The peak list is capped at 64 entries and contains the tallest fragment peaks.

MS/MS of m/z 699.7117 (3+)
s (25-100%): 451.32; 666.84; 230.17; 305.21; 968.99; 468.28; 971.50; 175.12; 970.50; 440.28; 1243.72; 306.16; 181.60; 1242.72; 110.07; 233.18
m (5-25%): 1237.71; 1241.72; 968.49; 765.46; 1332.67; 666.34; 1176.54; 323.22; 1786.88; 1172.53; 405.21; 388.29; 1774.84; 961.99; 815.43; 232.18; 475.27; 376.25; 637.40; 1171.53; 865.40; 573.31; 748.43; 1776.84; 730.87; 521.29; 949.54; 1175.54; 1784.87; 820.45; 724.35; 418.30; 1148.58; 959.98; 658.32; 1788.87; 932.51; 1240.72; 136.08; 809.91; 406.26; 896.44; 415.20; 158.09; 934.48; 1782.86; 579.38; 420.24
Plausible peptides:
- [+304.2071]-YPIRDHMDQWK[+304.2071] (high)
PTMs: a TMTpro tag on the N-terminus and a TMTpro tag on K11
Molecular formula: C83[13C]14H147N21[15N]4O24S
Calculated mass: 2096.1123 Da
Share of listed intensity explained: 36%
Bond coverage: 5 of 10
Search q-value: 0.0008
Organism: Mus musculus
Fragment annotation:
ion	m/z
imm(H)	110.07
imm(Y)	136.08
tag ion	305.21
a(1)	440.28
y(1)	451.32
b(1)	468.28
b(5)^2+	475.27
y(2)	637.40
b(8)-NH3^2+	658.32
b(8)^2+	666.84
b(9)^2+	730.87
y(3)-NH3	748.43
y(3)	765.46
y(10)^2+	815.43
b(5)-NH3	932.51
b(5)	949.54
y(6)	1148.58
b(8)	1332.67

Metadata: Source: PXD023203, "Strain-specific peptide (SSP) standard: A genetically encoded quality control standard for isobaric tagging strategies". Species: Mus musculus. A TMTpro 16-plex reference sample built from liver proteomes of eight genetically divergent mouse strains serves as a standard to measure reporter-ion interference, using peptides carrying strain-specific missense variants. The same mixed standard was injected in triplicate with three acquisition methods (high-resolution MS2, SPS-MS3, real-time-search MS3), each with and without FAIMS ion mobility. Recorded for this sample: material: liver; mixed channels: liver from 8 mouse strains (129S1/SvImJ, A/J, C57BL/6J, CAST/EiJ, NOD/ShiLtJ, NZO/HlLtJ, PWK/PhJ, WSB/EiJ). Digestion protease: trypsin. Instrument and fragmentation method: Orbitrap Eclipse, HCD.